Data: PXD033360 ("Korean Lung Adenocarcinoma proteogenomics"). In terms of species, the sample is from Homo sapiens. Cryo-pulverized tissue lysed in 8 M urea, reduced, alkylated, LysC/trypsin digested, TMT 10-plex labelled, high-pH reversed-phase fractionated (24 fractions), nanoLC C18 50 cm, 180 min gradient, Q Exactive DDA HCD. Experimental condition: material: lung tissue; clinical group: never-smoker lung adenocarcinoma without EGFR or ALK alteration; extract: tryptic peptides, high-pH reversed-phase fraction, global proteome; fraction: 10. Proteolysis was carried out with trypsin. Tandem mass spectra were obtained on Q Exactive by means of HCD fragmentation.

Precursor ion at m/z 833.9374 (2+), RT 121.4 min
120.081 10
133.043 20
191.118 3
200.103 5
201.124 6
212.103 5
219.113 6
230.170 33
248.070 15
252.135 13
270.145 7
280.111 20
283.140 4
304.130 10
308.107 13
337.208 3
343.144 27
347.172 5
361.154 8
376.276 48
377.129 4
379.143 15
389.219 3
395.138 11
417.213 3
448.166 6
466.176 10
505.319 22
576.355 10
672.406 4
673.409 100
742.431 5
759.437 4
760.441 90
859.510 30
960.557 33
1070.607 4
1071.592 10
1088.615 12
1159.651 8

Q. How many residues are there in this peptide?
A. Its length is 13 residues.

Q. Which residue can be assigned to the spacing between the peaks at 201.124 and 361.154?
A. Gap 160.030: cysteine (C) with carbamidomethylation, residue mass 160.031.

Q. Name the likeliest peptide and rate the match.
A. LSC[Carbamidomethyl]FAQTVSPAEK[TMT6plex] 0.99

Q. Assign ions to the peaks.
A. {"120.081": "imm(F)", "133.043": "imm(C(cam))", "191.118": "internal FA-CO", "200.103": "internal AQ", "201.124": "b2", "219.113": "internal FA", "230.170": "tag ion", "248.070": "internal SC[Carbamidomethyl]", "280.111": "internal C[Carbamidomethyl]F-CO", "308.107": "internal C[Carbamidomethyl]F", "343.144": "b3-H2O", "347.172": "internal FAQ", "361.154": "b3", "376.276": "y1", "377.129": "internal SC[Carbamidomethyl]F-H2O", "379.143": "internal C[Carbamidomethyl]FA", "395.138": "internal SC[Carbamidomethyl]F", "466.176": "internal SC[Carbamidomethyl]FA", "505.319": "y2", "576.355": "y3", "673.409": "y4", "742.431": "y5-H2O", "760.441": "y5", "859.510": "y6", "960.557": "y7", "1070.607": "y8-H2O", "1071.592": "y8-NH3", "1088.615": "y8", "1159.651": "y9"}